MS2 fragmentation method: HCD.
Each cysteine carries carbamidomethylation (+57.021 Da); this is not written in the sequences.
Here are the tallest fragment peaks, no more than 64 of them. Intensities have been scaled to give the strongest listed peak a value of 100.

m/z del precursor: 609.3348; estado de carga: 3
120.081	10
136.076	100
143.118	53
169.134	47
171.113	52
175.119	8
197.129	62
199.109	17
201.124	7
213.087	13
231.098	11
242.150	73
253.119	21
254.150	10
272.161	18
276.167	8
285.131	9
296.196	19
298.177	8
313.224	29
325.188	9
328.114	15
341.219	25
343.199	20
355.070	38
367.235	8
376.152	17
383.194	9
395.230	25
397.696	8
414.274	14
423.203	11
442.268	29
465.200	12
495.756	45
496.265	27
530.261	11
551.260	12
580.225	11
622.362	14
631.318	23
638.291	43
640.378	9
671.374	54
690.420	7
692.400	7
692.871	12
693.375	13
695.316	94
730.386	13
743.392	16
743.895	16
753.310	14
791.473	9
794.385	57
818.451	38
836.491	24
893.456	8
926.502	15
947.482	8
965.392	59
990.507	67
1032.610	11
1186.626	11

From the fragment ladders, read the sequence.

At charge 3+, a precursor m/z of 609.3348 gives a neutral mass of 1824.983 Da.

y series from the C-terminal end, starting value H2O + H+ (19.018):
y1 175.119: +156.101 = R
y2 276.167: +101.048 = T
y3 423.203: +147.036 = M(+15.99)
y4 551.260: +128.057 = Q
y5 638.291: +87.031 = S
y6 695.316: +57.025 = G
y7 794.385: +99.069 = V
y8 893.456: +99.071 = V
y9 990.507: +97.051 = P
y11 1186.626: +196.119 = a mass that would fit P + V
From: last y ion; to: whole peptide (MH+); difference: 639.36 = an open gap

b series, reading in from the N-terminus, initial value a proton (1.007):
b2 171.113: +170.106 = a mass that would fit A + V, or G + L/I
b3 242.150: +71.037 = A
b4 341.219: +99.069 = V
b5 442.268: +101.049 = T
b ion 836.491: +394.223 = an open gap
b ion 1032.610: +196.119 = a mass that would fit P + V

b 442.268 plus y 1186.626 differs from the neutral mass plus two protons by 198.10 = a mass that would fit P + T

Reading, N- to C-terminus: (170.106 Da)AVT(198.10 Da)(196.119 Da)PVVGSQM(+15.99)TR (unresolved stretches are given as masses).

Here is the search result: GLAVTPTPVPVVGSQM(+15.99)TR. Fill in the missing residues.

The gap of 170.106 is GL, calculated 170.106.
The gap of 198.10 is PT, calculated 198.100.
The gap of 196.119 is PV, calculated 196.121.
Its calculated mass is 1824.977 Da, and the precursor gives 1824.983.

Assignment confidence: 99%
Labelled peaks: 143.118 (a(2)+); 169.134 (internal PV-CO); 171.113 (b(2)+); 175.119 (y(1)+); 197.129 (internal PV); 199.109 (internal TP); 201.124 (internal VT); 242.150 (b(3)+); 254.150 (internal AVT-H2O); 272.161 (internal AVT); 276.167 (y(2)+); 296.196 (internal VPV); 298.177 (internal VTP); 313.224 (a(4)+); 341.219 (b(4)+); 343.199 (internal VVGS); 395.230 (internal PTPV); 397.696 (y(7)++); 414.274 (a(5)+); 423.203 (y(3)+); 442.268 (b(5)+); 495.756 (y(9)++); 551.260 (y(4)+); 622.362 (b(7)-H2O+); 631.318 (y(6)-CH4SO+); 638.291 (y(5)+); 692.871 (y(13)++); 693.375 (y(13)++ M+1); 695.316 (y(6)+); 730.386 (y(7)-CH4SO+); 743.392 (y(14)++); 743.895 (y(14)++ M+1); 794.385 (y(7)+); 836.491 (b(9)+); 893.456 (y(8)+); 926.502 (y(9)-CH4SO+); 990.507 (y(9)+); 1032.610 (b(11)+); 1186.626 (y(11)+)